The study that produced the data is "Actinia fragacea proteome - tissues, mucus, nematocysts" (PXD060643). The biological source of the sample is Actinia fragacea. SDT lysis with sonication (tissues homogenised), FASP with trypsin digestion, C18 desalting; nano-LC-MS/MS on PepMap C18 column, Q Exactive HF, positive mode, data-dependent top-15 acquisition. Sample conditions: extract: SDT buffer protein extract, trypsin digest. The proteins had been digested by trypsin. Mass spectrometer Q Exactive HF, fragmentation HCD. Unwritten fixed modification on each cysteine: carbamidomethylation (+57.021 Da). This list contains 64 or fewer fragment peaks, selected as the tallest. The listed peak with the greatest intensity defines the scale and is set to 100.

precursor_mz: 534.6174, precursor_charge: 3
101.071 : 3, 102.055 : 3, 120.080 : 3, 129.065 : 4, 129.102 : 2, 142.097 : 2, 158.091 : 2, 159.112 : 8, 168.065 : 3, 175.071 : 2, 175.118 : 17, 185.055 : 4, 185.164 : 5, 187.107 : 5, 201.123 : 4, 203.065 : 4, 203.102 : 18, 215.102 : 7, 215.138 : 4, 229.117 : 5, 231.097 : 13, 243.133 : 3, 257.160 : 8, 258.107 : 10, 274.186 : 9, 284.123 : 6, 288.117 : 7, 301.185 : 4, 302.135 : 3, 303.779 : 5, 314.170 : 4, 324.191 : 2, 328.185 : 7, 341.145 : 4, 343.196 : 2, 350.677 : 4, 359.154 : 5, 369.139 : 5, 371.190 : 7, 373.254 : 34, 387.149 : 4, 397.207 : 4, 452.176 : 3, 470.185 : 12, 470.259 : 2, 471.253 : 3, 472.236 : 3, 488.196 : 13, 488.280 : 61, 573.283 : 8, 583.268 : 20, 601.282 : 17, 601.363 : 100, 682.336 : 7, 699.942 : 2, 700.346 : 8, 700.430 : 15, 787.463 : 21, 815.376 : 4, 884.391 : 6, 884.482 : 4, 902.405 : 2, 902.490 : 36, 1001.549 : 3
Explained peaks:
y5: 601.363
y4: 488.280
y8: 902.490
y3: 373.254
y7: 787.463
b6-H2O: 583.268
a2: 203.102
b6: 601.282
y1: 175.118
y6: 700.430
b5: 488.196
b2: 231.097
b5-H2O: 470.185
int. EGA: 258.107
y2: 274.186
b7: 700.346
a6: 573.283
int. SV-CO: 159.112
y2-NH3: 257.160
int. VD: 215.102
int. GAEL: 371.190
b7-H2O: 682.336
int. LVD: 328.185
b3: 288.117
b9-H2O: 884.391
int. VDS-H2O: 284.123
b4: 359.154
int. SV: 187.107
int. LD: 229.117
y5^2: 301.185
y8-H2O: 884.482
b8: 815.376
int. AEL: 314.170
int. GA: 129.065
int. DS-H2O: 185.055
b4-H2O: 341.145
int. LD-CO: 201.123
int. EGAE: 387.149
int. DS: 203.065
int. EL-CO: 215.138
y9: 1001.549
y4-NH3: 471.253
int. VDS: 302.135
int. GA-CO: 101.071
E immonium: 102.055
int. EL: 243.133
b9: 902.405
y1-NH3: 158.091
int. DS-CO: 175.071
Rank 1: TEGAELVDSVLDVVR (confident, 99%)
Modifications: none
Calculated monoisotopic mass: 1600.8308 Da
Intensity explained: 92%
Precursor neutral mass: 1600.830 Da
Peptide ends: one end was not made by the enzyme
Residues the ladder does not order: T1-E2